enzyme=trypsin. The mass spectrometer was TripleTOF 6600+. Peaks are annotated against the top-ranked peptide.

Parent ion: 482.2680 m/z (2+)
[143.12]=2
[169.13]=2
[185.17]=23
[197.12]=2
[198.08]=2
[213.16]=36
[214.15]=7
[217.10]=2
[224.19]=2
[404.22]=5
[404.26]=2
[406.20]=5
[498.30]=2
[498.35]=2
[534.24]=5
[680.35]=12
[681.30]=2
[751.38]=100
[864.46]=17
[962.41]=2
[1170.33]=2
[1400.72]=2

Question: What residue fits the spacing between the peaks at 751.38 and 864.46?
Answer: The match is leucine or isoleucine (L/I): gap 113.08, residue mass 113.08.

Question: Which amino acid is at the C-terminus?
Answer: Lysine, written K.

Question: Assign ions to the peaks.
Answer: 404.22 -> y3 +WAK | 680.35 -> y5 +FE | 751.38 -> y6 +A | 864.46 -> y7 +L | 213.16 -> b2 +VL | 185.17 -> a2 | 534.24 -> AFEW internal

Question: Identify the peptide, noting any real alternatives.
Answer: VLAFEWAK (prob. 0.99)

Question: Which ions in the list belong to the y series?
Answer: y3, y5, y6 and y7.